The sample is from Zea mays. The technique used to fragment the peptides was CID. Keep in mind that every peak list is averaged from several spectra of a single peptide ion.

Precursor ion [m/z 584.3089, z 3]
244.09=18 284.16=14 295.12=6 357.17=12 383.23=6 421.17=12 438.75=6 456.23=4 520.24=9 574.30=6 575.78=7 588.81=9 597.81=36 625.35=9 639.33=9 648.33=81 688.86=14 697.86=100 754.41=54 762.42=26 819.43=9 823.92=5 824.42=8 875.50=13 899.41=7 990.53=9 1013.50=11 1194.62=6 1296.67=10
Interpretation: NEIVTGFDIHELVHK (99%)
Chemical formula: C79H123N21O24
Backbone bonds with an ion: 10 of 14
What each peak is:
m/z 244.09: b2+
m/z 284.16: y2+
m/z 357.17: b3+
m/z 383.23: y3+
m/z 421.17: int. TGFD
m/z 456.23: b4+
m/z 588.81: y10-H2O++
m/z 597.81: y10++
m/z 625.35: y5+
m/z 639.33: y11-H2O++
m/z 648.33: y11++
m/z 688.86: y12-H2O++
m/z 697.86: y12++
m/z 754.41: y13++
m/z 762.42: y6+
m/z 875.50: y7+
m/z 990.53: y8+
m/z 1194.62: y10+